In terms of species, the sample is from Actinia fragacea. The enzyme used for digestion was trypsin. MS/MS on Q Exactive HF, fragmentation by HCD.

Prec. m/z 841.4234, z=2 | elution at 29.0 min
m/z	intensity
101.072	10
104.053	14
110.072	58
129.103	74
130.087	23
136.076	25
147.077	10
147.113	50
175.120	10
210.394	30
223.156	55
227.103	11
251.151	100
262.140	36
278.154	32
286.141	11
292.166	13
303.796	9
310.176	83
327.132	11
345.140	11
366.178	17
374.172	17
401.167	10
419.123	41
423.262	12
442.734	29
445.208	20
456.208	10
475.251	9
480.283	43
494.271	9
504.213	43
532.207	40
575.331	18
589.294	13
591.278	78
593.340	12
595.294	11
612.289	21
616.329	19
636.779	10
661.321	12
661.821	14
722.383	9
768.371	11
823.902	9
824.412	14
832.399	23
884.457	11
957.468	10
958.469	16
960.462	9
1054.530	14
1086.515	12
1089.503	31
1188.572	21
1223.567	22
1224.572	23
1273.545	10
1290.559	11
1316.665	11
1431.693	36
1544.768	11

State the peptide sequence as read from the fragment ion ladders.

From precursor m/z 841.4234 and charge 2+, the neutral mass comes to 1680.832 Da.

y ladder from the C-terminus, baseline water + proton = 19.018:
y1 147.113: +128.095 = K
y2 262.140: +115.027 = D
y4 475.251: +213.111 = a gap, perhaps G + R, or N + V
y5 589.294: +114.043 = N
y? 960.462: +371.168 = residues left unassigned
y? 1089.503: +129.041 = E
y? 1188.572: +99.069 = V
y? 1316.665: +128.093 = K
y? 1431.693: +115.028 = D
y? 1544.768: +113.075 = L/I
Spacing between the final y ion and MH+: 137.07 = H

b series (read from the N-terminus; start 1.007, a proton):
b2 251.151: +250.144 = a gap, perhaps H + L/I
b3 366.178: +115.027 = D
b4 494.271: +128.093 = K
b5 593.340: +99.069 = V
b6 722.383: +129.043 = E

From these steps alone: HLDKVE[gap 371.168]N[gap 213.111]DK. Leu and Ile weigh the same, so both are written L.

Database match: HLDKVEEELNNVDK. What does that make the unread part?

The gap of 371.168 is EEL, calculated 371.169.
The gap of 213.111 is NV, calculated 213.111.
Calculated mass 1680.832 Da; observed 1680.832 Da.

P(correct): 0.99
Fragment assignments: H immonium (110.07) | y(1)-H2O (129.10) | y(1)-NH3 (130.09) | y(1) (147.11) | a(2) (223.16) | b(2) (251.15) | y(2) (262.14) | b(3) (366.18) | y(4) (475.25) | b(4) (494.27) | b(5)-H2O (575.33) | y(5) (589.29) | b(5) (593.34) | b(10)-H2O²⁺ (595.29) | b(11)²⁺ (661.32) | b(11)²⁺ 13C (661.82) | b(6) (722.38) | b(13)²⁺ (768.37) | y(8) (960.46) | y(9) (1089.50) | y(10) (1188.57) | y(11) (1316.67) | y(12) (1431.69) | y(13) (1544.77)